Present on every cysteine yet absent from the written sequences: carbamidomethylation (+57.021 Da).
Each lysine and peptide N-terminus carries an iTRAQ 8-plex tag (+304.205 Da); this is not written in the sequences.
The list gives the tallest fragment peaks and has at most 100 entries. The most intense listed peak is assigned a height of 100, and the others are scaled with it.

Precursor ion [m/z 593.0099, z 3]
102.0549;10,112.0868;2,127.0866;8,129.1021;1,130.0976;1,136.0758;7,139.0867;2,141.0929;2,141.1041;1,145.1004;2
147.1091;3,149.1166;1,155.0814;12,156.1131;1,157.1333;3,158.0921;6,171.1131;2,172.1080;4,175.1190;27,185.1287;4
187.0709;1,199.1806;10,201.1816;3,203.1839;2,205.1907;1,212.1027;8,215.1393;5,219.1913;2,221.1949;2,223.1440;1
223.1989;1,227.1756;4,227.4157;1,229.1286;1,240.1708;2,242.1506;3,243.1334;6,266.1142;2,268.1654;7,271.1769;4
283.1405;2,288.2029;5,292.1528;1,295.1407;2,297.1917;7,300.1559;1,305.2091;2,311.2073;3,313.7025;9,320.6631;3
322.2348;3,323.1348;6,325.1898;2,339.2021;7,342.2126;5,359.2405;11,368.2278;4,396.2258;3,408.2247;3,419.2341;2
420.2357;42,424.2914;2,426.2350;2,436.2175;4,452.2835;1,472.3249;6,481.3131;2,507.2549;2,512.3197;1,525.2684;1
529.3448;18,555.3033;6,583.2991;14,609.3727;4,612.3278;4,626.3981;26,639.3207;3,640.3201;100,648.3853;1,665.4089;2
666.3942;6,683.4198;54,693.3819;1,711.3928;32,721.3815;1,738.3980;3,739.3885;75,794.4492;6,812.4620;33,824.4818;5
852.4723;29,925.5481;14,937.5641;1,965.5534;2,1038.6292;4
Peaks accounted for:
Imm-E 102.0549
Imm-R-NH3 112.0868
internal GP-CO 127.0866
Imm-Y 136.0758
internal GP 155.0814
internal LA-CO 157.1333
y1-NH3 158.0921
internal GL 171.1131
y1 175.1190
internal LA 185.1287
internal EG 187.0709
internal LL-CO 199.1806
internal GPG 212.1027
internal LE-CO 215.1393
internal LL 227.1756
internal GLA 242.1506
internal LE 243.1334
internal PGL 268.1654
y2-NH3 271.1769
y2 288.2029
internal LEG 300.1559
y6^2 313.7025
internal PGLA 339.2021
y7^2 342.2126
y3 359.2405
b1 420.2357
internal PGLAL 452.2835
y4 472.3249
y5-NH3 512.3197
y5 529.3448
a2 555.3033
b2 583.2991
y6-NH3 609.3727
a3 612.3278
y6 626.3981
b3 640.3201
y7-NH3 666.3942
y7 683.4198
a4 711.3928
b4-H2O 721.3815
b4 739.3885
y8-H2O 794.4492
y8 812.4620
a5 824.4818
b5 852.4723
y9 925.5481
a6 937.5641
b6 965.5534
y10 1038.6292
Best candidate: DYGVLLEGPGLALR 99%
PTMs: only the fixed ones
Explained intensity: 87%
Measured neutral mass: 1776.008 Da
Order not shown by the fragments: none

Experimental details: Species sampled: Capra hircus. The sample: strain: Anhui white goat; material: ovary; itraq mix: prepubertal and pubertal ovaries. Proteins were digested with trypsin. The mass spectrometer used for acquisition was Q Exactive HF.